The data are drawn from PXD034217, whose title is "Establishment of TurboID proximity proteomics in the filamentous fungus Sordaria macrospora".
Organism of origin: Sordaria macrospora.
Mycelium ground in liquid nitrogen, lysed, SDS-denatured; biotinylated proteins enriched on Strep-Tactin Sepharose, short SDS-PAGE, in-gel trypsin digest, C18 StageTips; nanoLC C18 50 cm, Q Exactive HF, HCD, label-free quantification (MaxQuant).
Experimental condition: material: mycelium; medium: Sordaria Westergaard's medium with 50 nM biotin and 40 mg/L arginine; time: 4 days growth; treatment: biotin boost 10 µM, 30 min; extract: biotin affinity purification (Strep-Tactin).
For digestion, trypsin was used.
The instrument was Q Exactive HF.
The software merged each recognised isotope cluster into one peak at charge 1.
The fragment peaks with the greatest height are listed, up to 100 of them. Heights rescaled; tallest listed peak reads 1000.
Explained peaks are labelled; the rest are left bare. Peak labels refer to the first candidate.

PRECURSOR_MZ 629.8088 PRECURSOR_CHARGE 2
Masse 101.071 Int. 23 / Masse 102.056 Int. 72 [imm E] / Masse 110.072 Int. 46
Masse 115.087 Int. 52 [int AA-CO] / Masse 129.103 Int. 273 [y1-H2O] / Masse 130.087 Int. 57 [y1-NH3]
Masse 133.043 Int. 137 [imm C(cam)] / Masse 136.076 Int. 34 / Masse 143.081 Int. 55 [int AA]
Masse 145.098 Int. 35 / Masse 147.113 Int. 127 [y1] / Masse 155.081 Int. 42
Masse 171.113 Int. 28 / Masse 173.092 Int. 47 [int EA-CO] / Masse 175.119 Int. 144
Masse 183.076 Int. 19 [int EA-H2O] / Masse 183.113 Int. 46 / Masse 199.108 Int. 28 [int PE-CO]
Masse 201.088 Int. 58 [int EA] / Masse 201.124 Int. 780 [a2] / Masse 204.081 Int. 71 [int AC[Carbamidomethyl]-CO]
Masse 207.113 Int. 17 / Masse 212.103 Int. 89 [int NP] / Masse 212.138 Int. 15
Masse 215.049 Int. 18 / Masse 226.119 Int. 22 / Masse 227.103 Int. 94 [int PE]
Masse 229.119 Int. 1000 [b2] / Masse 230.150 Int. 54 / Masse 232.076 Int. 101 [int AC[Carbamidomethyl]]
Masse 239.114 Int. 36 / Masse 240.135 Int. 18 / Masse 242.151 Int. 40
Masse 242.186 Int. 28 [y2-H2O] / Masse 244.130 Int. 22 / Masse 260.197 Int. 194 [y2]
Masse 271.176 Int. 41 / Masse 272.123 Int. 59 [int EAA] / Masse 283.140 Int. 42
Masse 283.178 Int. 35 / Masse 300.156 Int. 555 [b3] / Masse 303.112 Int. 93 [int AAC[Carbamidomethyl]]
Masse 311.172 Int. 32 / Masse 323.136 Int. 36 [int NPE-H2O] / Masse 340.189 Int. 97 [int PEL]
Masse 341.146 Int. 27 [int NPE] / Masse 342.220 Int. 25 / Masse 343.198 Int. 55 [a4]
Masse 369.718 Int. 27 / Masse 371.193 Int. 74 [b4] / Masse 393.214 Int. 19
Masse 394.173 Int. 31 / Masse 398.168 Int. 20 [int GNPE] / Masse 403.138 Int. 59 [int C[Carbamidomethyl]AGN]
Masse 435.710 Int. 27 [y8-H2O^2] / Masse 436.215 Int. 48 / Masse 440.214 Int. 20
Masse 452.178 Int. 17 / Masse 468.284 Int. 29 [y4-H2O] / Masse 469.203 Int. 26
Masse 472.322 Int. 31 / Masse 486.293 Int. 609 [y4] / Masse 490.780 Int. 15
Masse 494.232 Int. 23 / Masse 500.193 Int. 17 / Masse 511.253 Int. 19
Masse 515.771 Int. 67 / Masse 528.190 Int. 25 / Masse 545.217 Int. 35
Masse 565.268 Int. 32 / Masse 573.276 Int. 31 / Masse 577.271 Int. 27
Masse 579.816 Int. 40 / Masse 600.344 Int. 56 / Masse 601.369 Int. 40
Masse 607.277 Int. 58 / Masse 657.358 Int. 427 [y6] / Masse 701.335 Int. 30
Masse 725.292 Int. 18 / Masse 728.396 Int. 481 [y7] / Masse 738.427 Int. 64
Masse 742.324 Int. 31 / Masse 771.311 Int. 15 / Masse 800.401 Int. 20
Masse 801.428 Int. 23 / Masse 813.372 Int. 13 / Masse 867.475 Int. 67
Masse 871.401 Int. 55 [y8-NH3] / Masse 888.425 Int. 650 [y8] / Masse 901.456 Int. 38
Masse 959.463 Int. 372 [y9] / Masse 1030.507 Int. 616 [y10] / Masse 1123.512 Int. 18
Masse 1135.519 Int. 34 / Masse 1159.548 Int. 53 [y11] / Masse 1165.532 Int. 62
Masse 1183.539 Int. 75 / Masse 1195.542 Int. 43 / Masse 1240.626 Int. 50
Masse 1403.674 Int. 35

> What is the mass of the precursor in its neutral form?
Result 1257.603 Da; calc: (m/z − 1.00728) × 2.

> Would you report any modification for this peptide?
Yes, namely carbamidomethylation on C5.

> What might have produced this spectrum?
VEAAC[Carbamidomethyl]AGNPELK
Confidence: 99%
Close rivals: -